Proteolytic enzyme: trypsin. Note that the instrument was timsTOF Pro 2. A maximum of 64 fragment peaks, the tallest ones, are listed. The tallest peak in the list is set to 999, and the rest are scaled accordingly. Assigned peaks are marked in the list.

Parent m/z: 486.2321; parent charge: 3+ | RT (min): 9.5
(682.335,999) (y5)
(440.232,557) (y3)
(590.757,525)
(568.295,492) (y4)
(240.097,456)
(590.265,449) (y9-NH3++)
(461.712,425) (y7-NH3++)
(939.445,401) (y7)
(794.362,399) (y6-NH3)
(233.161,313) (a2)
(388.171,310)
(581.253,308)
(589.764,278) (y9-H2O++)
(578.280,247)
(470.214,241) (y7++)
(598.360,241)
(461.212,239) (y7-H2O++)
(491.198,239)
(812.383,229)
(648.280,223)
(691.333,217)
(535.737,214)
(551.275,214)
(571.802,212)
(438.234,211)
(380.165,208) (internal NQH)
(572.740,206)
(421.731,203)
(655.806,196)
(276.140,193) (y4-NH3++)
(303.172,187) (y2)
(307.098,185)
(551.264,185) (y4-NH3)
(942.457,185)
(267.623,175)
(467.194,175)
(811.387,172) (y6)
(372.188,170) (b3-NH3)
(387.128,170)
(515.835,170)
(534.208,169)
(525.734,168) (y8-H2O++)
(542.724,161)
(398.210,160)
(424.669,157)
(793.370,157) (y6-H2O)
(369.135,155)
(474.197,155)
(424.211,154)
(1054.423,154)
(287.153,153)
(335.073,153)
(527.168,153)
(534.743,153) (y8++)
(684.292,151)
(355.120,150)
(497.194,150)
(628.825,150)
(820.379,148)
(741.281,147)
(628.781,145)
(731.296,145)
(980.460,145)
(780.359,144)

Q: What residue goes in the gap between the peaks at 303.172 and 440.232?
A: Observed difference: 137.060. Matching residue: histidine (H). Residue mass: 137.059.

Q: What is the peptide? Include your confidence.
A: FLQEQENQHQR
Probability: 0.99
Next best: nothing close

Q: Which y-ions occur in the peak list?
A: y2, y3, y4, y5, y6, y7 and y8.

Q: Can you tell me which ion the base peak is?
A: The ion y5 accounts for m/z 682.335: the last 5 residues (NQHQR), charge 1+.

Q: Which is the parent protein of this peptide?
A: Coiled-coil domain-containing protein 88B (Ccdc88b, Q4QRL3), residues 910 to 920.